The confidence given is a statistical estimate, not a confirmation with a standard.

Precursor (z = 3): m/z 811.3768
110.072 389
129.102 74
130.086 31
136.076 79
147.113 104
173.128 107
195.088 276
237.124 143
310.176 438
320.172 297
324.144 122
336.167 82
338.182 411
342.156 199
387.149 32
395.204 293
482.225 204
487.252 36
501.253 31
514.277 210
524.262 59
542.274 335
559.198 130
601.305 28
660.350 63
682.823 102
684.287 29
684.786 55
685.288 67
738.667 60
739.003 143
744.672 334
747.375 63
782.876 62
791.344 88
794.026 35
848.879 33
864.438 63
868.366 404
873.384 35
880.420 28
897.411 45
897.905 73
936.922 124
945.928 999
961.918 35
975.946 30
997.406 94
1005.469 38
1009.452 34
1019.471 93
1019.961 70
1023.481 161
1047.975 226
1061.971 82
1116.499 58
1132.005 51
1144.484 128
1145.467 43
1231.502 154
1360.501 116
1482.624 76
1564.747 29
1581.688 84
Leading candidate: SIHGFPPTLGGHSFEPSSDGDYK [high, 99%]
Mass error: +0.2 ppm; Intensity explained: 80%; Bond coverage: 16 of 22; Organism: Homo sapiens; Precursor neutral mass: 2431.109 Da
Peak assignments:
ion	m/z
y18 2+	945.928
y2	310.176
b3	338.182
y8	868.366
Imm-H	110.072
b5	542.274
y21 3+	744.672
b6 2+	320.172
b4	395.204
int. HG	195.088
y20 2+	1047.975
a5	514.277
y4	482.225
int. HGF	342.156
y11	1231.502
int. PSSDGD	559.198
y10	1144.484
y18-H2O 2+	936.922
a2	173.128
y1	147.113
y9	997.406
y19 2+	1019.471
b21 2+	1061.971
Imm-Y	136.076
y14	1482.624
y1-H2O	129.102
y17 2+ M+1	897.905
y12 2+ M+1	685.288
b15 2+	782.876
b5-H2O	524.262
y21 2+	1116.499
y12 2+	684.786
y17 2+	897.411
y16 2+	848.879
int. PSSD	387.149
y1-NH3	130.086
b19 2+	975.946
b15	1564.747
y6	684.287
b12 2+	601.305

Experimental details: organism=Homo sapiens. Ions fragmented via HCD.